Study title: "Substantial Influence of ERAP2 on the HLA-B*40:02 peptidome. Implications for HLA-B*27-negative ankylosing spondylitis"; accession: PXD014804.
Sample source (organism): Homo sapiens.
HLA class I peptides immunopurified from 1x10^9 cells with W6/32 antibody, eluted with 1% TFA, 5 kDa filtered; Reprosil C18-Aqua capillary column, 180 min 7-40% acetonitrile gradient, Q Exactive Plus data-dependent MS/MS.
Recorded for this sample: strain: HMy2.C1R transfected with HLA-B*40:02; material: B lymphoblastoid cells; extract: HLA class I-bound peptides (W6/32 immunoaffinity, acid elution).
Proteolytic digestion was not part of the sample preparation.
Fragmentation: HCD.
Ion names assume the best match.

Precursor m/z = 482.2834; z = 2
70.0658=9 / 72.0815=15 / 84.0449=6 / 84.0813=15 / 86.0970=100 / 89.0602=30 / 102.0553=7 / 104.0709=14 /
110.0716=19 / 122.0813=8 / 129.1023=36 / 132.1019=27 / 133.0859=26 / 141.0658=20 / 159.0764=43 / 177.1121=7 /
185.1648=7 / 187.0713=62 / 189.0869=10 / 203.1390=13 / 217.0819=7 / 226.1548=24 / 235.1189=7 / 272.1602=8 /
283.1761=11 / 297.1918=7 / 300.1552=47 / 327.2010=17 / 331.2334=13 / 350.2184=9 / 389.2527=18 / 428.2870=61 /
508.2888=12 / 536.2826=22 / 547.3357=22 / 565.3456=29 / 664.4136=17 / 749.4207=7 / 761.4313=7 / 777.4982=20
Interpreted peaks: 132.1019 y1, 203.1390 y2, 331.2334 y3, 428.2870 y4, 565.3456 y5, 283.1761 y5++, 664.4136 y6, 777.4982 y7, 389.2527 y7++, 187.0713 b2, 300.1552 b3, 536.2826 b5, 761.4313 b7, 159.0764 a2, 272.1602 a3, 508.2888 a5, 226.1548 int PK, 235.1189 int HP, 297.1918 int PKA, 350.2184 int LVH, 70.0658 immonium P, 72.0815 immonium V, 84.0449 immonium E-H2O, 84.0813 immonium K-NH3, 86.0970 immonium L/I, 102.0553 immonium E, 110.0716 immonium H
Sequence: GELVHPKAL
Confidence in the match: 0.99
Competing matches: none found
PTMs: none | Molecular formula: C44H74N12O12 | Error: -2.8 ppm | Share of listed intensity explained: 75% | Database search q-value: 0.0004 | Taxon: Homo sapiens | Residues whose order the peaks leave open: G1-E2